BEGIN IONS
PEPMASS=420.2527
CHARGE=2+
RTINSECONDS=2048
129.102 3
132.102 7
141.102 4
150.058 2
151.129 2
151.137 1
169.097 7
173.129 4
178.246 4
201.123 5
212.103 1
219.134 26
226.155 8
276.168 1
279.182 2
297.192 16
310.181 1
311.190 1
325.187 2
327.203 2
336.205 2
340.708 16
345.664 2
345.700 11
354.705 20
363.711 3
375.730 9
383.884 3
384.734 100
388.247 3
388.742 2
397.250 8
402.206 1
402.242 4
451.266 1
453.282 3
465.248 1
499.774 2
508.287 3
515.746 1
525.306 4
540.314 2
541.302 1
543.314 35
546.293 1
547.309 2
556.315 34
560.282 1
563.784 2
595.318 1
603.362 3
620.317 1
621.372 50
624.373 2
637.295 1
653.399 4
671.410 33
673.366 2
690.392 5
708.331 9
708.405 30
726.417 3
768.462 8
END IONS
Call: APKPGGLSL - confident, 99%
Calculated mass: 838.4913 Da
Precursor error: -0.5 ppm
Bonds covered: 7 of 8
Protein: Carbohydrate sulfotransferase 14 (CHST14, Q8NCH0)
Taxon: Homo sapiens
Precursor neutral mass: 838.491 Da
Residues whose order the peaks leave open: P4-G5
Ion assignments: 132.10 (y(1)); 219.13 (y(2)); 543.31 (y(6)); 671.41 (y(7)); 336.21 (y(7)++); 768.46 (y(8)); 384.73 (y(8)++); 169.10 (b(2)); 297.19 (b(3)); 451.27 (b(5)); 508.29 (b(6)); 621.37 (b(7)); 311.19 (b(7)++); 708.41 (b(8)); 354.71 (b(8)++); 201.12 (y(2)-H2O); 525.31 (y(6)-H2O); 653.40 (y(7)-H2O); 327.20 (y(7)-H2O++); 375.73 (y(8)-H2O++); 279.18 (b(3)-H2O); 603.36 (b(7)-H2O); 690.39 (b(8)-H2O); 345.70 (b(8)-H2O++); 141.10 (a(2)); 212.10 (int(PGG)); 226.16 (int(PK)); 325.19 (int(PGGL))

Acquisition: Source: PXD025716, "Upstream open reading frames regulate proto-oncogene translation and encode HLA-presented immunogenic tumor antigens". Source species: Homo sapiens. Experimental condition: material: CD34-enriched hematopoietic progenitor cells from mobilized blood; clinical group: benign (no hematological malignancy); extract: HLA class I peptides (W6/32 immunoaffinity); method: nano-LC-MS/MS, Orbitrap Fusion Lumos, CID, positive. The peptides went into the measurement without being digested by a protease. Fragmentation | CID.